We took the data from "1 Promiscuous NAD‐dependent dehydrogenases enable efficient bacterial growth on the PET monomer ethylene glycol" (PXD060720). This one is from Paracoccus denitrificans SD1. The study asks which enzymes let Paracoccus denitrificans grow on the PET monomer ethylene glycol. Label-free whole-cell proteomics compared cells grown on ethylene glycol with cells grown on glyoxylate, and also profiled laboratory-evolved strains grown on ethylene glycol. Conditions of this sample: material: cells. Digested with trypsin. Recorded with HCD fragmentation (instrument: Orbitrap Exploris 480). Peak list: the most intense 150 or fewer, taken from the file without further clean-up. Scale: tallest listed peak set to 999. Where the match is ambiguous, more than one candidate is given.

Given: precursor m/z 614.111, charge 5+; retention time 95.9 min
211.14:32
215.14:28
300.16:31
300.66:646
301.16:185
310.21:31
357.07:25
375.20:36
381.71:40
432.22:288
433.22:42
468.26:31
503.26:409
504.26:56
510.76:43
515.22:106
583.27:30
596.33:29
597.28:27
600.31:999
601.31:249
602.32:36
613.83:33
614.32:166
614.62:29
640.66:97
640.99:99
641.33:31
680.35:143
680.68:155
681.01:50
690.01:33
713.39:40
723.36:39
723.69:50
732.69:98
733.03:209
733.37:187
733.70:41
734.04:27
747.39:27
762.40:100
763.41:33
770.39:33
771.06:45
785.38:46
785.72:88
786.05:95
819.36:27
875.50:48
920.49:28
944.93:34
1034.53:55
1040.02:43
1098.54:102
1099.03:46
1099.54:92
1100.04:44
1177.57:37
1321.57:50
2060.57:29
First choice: ASPLVHLSDIPMLHWHGEGFELPAGAER
Est. probability: 0.60
Neutral mass: 3065.519 Da
Peak assignments: 375.20 = y(3); 432.22 = y(4); 503.26 = y(5); 600.31 = y(6); 300.66 = y(6)^2; 713.39 = y(7); 1177.57 = b(21)^2; 785.38 = b(21)^3; 211.14 = internal PL; 310.21 = internal PLV; 301.16 = y(6)^2+i; 433.22 = y(4)+i; 504.26 = y(5)+i; 601.31 = y(6)+i; 602.32 = y(6)+2i